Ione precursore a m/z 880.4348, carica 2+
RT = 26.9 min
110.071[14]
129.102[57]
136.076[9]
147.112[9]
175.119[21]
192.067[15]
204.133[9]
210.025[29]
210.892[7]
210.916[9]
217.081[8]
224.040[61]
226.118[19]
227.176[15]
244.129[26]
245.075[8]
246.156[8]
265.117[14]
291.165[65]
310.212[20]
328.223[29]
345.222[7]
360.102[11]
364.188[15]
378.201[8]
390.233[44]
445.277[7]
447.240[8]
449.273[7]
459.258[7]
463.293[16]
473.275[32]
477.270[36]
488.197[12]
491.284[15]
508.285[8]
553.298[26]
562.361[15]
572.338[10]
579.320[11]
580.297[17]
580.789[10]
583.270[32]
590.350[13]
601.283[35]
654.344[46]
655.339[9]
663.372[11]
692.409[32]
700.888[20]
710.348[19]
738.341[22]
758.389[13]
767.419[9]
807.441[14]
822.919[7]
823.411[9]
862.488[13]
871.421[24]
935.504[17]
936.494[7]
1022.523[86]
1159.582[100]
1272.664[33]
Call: DEDKLHSQDIAYVAR
Match probability: 0.99
PTMs: none; Molecular formula: C75H118N22O27; Calculated mass: 1758.8537 Da; Mass error: +0.8 ppm; Share of listed intensity explained: 46%; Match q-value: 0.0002; Precursor neutral mass: 1758.855 Da; Residues whose order the peaks leave open: none
Interpreted peaks:
110.07 Imm-H
136.08 Imm-Y
175.12 y1
217.08 a2
244.13 internal DK
245.08 b2
246.16 y2
345.22 y3
360.10 b3
488.20 b4
508.29 y4
579.32 y5
580.30 y10++
583.27 b5-H2O
601.28 b5
692.41 y6
700.89 y12++
710.35 a6
738.34 b6
758.39 y13++
807.44 y7
822.92 y14++
871.42 prec-H2O++
935.50 y8
1022.52 y9
1159.58 y10
1272.66 y11

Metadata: The digestion used trypsin. What were the spectra measured on? Q Exactive HF.